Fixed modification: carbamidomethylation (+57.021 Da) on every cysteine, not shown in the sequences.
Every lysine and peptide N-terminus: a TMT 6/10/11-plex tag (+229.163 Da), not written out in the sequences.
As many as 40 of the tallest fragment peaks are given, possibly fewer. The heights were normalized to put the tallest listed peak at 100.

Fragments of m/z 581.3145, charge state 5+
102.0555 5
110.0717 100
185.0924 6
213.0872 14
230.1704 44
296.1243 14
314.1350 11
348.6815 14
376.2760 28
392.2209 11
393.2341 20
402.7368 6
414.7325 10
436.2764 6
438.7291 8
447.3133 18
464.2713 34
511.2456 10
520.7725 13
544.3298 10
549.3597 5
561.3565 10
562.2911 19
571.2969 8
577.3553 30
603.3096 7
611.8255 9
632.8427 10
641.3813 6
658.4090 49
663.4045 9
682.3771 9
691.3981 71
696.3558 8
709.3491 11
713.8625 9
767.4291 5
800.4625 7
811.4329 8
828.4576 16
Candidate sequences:
* YALNHPDTVEGLVLINIDPNAK + a calcium ion in place of two protons (+37.947 Da) (site open) (prob. 90%)
Neutral mass: 2901.536 Da
Ion assignments: 102.0555 [Imm-E]; 110.0717 [Imm-H]; 185.0924 [internal PD-CO]; 213.0872 [internal PD]; 230.1704 [intact tag]; 296.1243 [internal PDT-H2O]; 314.1350 [internal PDT]; 376.2760 [y1]; 393.2341 [b1]; 414.7325 [b5++]; 436.2764 [a2]; 447.3133 [y2]; 464.2713 [b2]; 511.2456 [y7-NH3++]; 520.7725 [b7++]; 544.3298 [y3-NH3]; 549.3597 [a3]; 561.3565 [y3]; 562.2911 [b8-H2O++]; 571.2969 [b8++]; 577.3553 [b3]; 611.8255 [b9-H2O++]; 632.8427 [y9++]; 641.3813 [y4-NH3]; 658.4090 [y4]; 663.4045 [a4]; 682.3771 [y10++]; 691.3981 [b4]; 713.8625 [b11++]; 767.4291 [y12++]; 800.4625 [a5]; 811.4329 [b5-NH3]; 828.4576 [b5]

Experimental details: Taxonomy: Mus musculus. Sample details: strain: C57BL/6 background; material: tibialis anterior muscle; health: mixed: healthy and Duchenne muscular dystrophy models; time: 80 weeks of age; multiplexed genotypes: wild type, mdx, mdx52 (3 mice each); fraction: IEF fraction 46. The protein sample was treated with trypsin for digestion. Instrument and fragmentation method: Q Exactive, HCD.